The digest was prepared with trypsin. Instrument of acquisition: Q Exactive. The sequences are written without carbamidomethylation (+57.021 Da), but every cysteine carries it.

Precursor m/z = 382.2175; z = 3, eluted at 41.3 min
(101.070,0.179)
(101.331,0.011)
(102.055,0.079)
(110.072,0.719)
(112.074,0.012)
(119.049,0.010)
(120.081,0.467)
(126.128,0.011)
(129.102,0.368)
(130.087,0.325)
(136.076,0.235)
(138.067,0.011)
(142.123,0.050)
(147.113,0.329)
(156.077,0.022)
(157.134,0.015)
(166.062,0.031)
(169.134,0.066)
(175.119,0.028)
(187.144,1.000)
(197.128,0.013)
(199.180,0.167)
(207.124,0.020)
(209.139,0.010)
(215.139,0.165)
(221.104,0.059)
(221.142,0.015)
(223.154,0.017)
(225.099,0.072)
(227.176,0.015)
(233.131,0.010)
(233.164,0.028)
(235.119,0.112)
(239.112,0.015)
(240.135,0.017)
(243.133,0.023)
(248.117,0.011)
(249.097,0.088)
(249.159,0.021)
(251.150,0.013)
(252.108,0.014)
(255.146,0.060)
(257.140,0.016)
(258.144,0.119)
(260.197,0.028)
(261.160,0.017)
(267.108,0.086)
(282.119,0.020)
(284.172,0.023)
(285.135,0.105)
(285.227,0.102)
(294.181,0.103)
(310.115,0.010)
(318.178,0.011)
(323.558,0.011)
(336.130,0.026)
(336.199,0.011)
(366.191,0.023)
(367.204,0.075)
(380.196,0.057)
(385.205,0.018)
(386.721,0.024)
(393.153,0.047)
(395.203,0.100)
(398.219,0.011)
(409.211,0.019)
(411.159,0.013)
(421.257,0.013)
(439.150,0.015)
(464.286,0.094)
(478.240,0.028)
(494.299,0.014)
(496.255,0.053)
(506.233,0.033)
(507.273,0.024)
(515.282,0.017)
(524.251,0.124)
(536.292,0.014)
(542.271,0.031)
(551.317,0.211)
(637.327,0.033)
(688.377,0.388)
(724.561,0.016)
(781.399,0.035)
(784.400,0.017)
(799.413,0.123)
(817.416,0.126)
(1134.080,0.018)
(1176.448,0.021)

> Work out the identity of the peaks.
y1 at 147.113, y2 at 294.181, y4 at 464.286, y5 at 551.317, y6 at 688.377, y7 at 817.416, y7^2 at 409.211, b2 at 215.139, y1-H2O at 129.102, y1-NH3 at 130.087, y7-H2O at 799.413, b2-H2O at 197.128, a2 at 187.144, internal LI-CO at 199.180, internal HS at 225.099, internal LI at 227.176, internal LF-CO at 233.164, internal EH-CO at 239.112, internal SGL-H2O at 240.135, internal IE at 243.133, internal EH-H2O at 249.097, internal SGL at 258.144, internal LF at 261.160, internal EH at 267.108, internal HSG at 282.119, internal GLF at 318.178, internal HSGL at 395.203, internal EHSG at 411.159, immonium E at 102.055, immonium H at 110.072, immonium F at 120.081

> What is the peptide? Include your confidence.
1) TLIEHSGLFK 0.99

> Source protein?
Citrate lyase alpha chain (citF, S5ZWB6, Treponema pedis), residues 249 to 258.

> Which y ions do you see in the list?
y1, y2, y4, y5, y6 and y7.

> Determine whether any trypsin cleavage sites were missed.
No, none.